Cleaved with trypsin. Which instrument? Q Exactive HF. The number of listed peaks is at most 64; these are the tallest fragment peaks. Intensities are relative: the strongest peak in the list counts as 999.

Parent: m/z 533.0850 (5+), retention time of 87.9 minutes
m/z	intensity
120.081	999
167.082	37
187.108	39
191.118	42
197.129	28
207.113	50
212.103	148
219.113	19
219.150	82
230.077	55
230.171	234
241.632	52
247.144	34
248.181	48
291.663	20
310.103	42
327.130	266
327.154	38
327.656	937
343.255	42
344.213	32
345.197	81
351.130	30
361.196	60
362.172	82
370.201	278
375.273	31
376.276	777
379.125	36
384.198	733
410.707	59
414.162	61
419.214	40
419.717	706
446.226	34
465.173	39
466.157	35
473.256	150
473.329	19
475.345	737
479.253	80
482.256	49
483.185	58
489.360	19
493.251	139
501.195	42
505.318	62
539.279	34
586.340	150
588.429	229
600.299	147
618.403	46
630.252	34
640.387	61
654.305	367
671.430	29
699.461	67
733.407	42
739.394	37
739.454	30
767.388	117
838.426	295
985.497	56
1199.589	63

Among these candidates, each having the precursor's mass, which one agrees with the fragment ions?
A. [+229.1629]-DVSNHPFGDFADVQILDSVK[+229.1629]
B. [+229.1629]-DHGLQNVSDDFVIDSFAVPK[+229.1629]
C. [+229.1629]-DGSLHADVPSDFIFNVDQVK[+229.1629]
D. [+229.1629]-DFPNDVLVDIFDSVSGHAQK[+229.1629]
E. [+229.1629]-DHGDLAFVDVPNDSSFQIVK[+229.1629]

Option E: [+229.1629]-DHGDLAFVDVPNDSSFQIVK[+229.1629].

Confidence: very strong
Explained peaks: [(376.276, "y1+"), (475.345, "y2+"), (588.429, "y3+"), (345.197, "b1+"), (482.256, "b2+"), (241.632, "b2++"), (539.279, "b3+"), (654.305, "b4+"), (327.656, "b4++"), (767.388, "b5+"), (384.198, "b5++"), (838.426, "b6+"), (419.717, "b6++"), (985.497, "b7+"), (493.251, "b7++"), (1199.589, "b9+"), (600.299, "b9++"), (699.461, "y4-NH3+"), (410.707, "b6-H2O++"), (739.394, "a5+"), (191.118, "internal AF-CO"), (197.129, "internal VP"), (212.103, "internal PN"), (219.113, "internal AF"), (219.150, "internal FV-CO"), (230.077, "internal ND"), (247.144, "internal FV"), (327.130, "internal PND"), (362.172, "internal FVD"), (414.162, "internal PNDS"), (501.195, "internal PNDSS"), (120.081, "Imm-F"), (230.171, "intact tag")]